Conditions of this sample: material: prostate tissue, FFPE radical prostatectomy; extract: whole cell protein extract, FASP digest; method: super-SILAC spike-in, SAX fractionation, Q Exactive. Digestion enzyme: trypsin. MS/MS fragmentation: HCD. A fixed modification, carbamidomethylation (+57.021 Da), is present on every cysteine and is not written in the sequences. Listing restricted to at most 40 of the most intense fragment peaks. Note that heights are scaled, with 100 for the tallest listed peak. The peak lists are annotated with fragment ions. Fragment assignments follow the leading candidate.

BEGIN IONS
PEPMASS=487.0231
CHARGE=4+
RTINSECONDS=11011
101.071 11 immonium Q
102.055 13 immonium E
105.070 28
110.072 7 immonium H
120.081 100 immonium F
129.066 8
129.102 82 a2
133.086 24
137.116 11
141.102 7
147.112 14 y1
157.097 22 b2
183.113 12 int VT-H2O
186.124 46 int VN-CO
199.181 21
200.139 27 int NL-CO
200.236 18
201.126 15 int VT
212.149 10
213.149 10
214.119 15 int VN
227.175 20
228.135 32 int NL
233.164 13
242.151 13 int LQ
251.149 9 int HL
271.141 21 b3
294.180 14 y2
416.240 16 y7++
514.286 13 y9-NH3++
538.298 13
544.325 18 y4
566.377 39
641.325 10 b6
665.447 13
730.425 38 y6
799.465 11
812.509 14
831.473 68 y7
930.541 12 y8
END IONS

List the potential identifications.
GVNLQEFLNVTSVHLFK 0.99

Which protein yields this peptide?
Coagulation factor XIII A chain (F13A1, P00488), residues 39 to 55.